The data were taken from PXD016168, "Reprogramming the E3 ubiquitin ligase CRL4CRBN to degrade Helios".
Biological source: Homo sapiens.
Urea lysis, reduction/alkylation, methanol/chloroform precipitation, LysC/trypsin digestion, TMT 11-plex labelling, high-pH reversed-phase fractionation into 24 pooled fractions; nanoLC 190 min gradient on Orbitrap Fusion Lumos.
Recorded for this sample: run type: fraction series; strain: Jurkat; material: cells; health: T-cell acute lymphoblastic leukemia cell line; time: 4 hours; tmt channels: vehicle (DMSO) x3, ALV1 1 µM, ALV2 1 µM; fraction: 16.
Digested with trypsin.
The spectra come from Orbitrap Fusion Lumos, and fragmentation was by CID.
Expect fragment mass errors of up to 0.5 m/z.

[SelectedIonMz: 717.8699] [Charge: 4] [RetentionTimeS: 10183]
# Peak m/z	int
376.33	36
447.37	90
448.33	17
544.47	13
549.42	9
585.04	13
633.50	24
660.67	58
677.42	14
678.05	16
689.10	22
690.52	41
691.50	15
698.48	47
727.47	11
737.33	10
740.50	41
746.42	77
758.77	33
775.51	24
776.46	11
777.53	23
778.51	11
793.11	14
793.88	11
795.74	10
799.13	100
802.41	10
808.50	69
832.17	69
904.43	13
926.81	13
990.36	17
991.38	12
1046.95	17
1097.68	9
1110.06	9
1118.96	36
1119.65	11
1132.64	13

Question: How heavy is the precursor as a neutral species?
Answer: Computed: 2867.450 Da. Method: (m/z − 1.00728) × 4.

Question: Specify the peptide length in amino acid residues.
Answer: The peptide is 22 residues long.

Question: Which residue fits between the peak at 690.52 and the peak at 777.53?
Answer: A residue mass of 87.03, that of serine (S), matches the observed gap of 87.01.

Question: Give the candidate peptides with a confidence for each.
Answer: (tmt)-ELSTDIEDFVHPGHGDLSGWAK(tmt) [secure, 99%]

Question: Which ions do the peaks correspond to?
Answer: 376.33 y1; 447.37 y2; 633.50 y3; 690.52 y4; 777.53 y5; 677.42 y11^2; 795.74 y13^2; 926.81 y15^2; 775.51 b5; 1132.64 b8; 758.77 b11^2; 904.43 b14^2; 990.36 b16^2; 660.67 b16^3; 1046.95 b17^2; 1118.96 b19^2; 808.50 b20^3; 832.17 b21^3; 448.33 y2 isotope; 691.50 y4 isotope; 776.46 b5 isotope; 778.51 y5 isotope

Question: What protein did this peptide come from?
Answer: Uracil-DNA glycosylase (UNG, P13051), residues 185 to 206.

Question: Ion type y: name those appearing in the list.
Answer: y1, y2, y3, y4, y5, y11, y13 and y15.

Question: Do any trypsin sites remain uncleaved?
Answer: It has none.